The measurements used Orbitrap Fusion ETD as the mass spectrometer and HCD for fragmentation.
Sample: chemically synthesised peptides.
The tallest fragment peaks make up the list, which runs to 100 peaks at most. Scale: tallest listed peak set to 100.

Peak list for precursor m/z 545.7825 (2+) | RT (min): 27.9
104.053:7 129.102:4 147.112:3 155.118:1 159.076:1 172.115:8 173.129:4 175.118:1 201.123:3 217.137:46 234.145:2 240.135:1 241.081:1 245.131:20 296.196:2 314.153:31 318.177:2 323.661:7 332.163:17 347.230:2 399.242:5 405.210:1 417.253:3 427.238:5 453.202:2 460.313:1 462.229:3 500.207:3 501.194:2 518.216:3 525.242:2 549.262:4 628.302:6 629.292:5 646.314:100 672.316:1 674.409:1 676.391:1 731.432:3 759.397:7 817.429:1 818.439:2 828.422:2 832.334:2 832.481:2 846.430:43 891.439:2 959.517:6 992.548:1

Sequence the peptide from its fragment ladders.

A neutral mass of 1089.550 Da follows from the precursor at m/z 545.7825 with charge 2+.

y ions: C-terminus first, starting mass water plus a proton (19.018):
y1 147.112: +128.094 = K
y3 318.177: +171.065 = a gap (could be G + N, in either order)
y4 405.210: +87.033 = S
y5 462.229: +57.019 = G
y6 549.262: +87.033 = S
y7 646.314: +97.052 = P
y8 759.397: +113.083 = L/I
y9 846.430: +87.033 = S
y10 959.517: +113.087 = L/I
From: last y ion; to: whole peptide (MH+); difference: 131.04 = M

b series, N-terminal end first, starting from the mass of a proton (1.007):
b2 245.131: +244.124 = a gap (could be F + P, or L/I + M, in either order)
b3 332.163: +87.032 = S

So far the sequence reads MLSLPSGS<171.065>K, with masses in place of the unread parts. L stands for leucine or isoleucine, which have the same mass.

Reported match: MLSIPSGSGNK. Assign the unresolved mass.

- GN: calculated 171.064, observed 171.065
Total: 1089.549 Da calculated, 1089.550 Da from the precursor.

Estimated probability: 0.99
Ions assigned: 104.053 Imm-M, 129.102 y1-H2O, 147.112 y1, 173.129 int(LS-CO), 201.123 int(LS), 217.137 a2, 245.131 b2, 314.153 b3-H2O, 318.177 y3, 323.661 y7++, 332.163 b3, 405.210 y4, 427.238 b4-H2O, 462.229 y5, 500.207 int(PSGSGN), 549.262 y6, 628.302 y7-H2O, 629.292 y7-NH3, 646.314 y7, 759.397 y8, 828.422 y9-H2O, 846.430 y9, 959.517 y10